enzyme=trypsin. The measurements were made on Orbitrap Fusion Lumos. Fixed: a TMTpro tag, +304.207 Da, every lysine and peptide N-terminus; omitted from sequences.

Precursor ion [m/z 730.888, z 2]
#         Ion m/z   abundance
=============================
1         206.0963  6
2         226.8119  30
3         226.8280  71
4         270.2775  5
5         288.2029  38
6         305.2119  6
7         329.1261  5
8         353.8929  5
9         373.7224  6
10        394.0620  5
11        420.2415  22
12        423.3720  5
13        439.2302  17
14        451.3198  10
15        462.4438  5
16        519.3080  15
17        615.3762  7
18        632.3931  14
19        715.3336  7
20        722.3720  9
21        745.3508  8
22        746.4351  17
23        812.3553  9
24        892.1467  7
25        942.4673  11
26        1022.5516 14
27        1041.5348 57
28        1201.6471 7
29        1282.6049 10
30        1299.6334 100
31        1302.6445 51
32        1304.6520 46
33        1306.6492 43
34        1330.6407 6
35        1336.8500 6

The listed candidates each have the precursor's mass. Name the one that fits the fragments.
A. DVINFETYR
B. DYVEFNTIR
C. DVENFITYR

The answer is A, DVINFETYR. Matched b and y ions per candidate: 9 for A, 3 for B and 6 for C.

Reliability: 99%
Peak assignments:
305.2119: intact tag
420.2415: b(1)
439.2302: y(3)
519.3080: b(2)
632.3931: b(3)
715.3336: y(5)
722.3720: precursor-NH3++
746.4351: b(4)
812.3553: y(6)-NH3
942.4673: y(7)
1022.5516: b(6)
1041.5348: y(8)